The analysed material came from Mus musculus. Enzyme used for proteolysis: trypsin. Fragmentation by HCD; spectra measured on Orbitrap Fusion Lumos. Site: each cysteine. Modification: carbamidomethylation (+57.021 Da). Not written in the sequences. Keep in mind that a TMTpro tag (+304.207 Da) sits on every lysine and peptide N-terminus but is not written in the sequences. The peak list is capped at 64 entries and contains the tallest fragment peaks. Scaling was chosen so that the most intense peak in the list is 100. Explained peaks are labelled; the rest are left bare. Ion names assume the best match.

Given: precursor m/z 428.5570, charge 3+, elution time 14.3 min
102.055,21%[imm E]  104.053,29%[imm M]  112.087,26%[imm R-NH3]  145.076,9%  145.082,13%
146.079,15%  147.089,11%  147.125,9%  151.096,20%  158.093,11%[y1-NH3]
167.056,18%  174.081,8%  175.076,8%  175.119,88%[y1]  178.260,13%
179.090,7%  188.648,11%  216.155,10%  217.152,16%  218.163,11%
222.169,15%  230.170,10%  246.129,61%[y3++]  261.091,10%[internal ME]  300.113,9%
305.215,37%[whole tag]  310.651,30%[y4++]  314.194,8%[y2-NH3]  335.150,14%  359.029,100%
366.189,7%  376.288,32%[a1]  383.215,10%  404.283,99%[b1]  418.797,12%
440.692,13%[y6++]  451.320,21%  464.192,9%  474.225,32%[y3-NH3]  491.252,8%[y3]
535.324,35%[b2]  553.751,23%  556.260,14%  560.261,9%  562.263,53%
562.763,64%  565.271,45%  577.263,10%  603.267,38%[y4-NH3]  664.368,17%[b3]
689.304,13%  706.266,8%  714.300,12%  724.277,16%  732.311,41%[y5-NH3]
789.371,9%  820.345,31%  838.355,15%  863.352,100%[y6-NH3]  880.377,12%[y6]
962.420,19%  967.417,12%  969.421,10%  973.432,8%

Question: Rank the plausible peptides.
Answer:
1. VMEECRR | 0.99

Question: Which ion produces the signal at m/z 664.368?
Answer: Ion: b3. m/z: 664.368. Corresponds to the first 3 residues (VME), charge 1+.

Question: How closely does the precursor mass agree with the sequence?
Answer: Against the calculated m/z of 428.5555, the error is +3.5 ppm.

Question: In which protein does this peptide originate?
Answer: Vesicle-associated membrane protein-associated protein B (Vapb, Q9QY76), residues 169 to 175.

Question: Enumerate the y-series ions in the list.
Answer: y1, y3, y4 and y6.